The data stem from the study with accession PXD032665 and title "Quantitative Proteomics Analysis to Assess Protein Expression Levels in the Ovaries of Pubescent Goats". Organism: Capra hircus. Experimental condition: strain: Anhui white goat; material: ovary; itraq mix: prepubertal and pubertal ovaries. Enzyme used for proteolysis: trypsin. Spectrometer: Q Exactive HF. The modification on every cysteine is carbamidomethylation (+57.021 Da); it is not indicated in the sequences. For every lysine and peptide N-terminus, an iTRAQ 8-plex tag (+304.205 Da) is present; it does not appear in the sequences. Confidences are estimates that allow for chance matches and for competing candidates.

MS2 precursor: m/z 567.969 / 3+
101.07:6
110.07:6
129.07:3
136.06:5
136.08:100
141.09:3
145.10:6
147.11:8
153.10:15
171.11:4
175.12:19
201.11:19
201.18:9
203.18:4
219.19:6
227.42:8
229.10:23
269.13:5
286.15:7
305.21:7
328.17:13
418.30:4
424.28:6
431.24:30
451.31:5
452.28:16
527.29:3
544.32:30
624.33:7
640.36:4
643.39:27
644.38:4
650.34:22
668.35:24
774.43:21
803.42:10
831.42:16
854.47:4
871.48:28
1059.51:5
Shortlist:
  FDTYPMVLGAQR [99%]
Mods: only the fixed ones; Theoretical neutral mass: 1700.8863 Da; Explained intensity: 83%; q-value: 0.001; Species: Capra hircus; Measured neutral mass: 1700.885 Da
Fragment matches: 136.08: immonium Y | 431.24: y4 | 544.32: y5 | 871.48: y8 | 643.39: y6 | 668.35: b3 | 229.10: internal PM | 650.34: b3-H2O | 774.43: y7 | 201.11: internal PM-CO | 175.12: y1 | 831.42: b4 | 452.28: b1 | 328.17: internal PMV | 803.42: a4 | 286.15: y2-NH3 | 305.21: cleaved tag | 101.07: immonium Q | 424.28: a1 | 1059.51: b6 | 854.47: y8-NH3 | 171.11: internal LG | 640.36: a3 | 527.29: y5-NH3 | 129.07: internal GA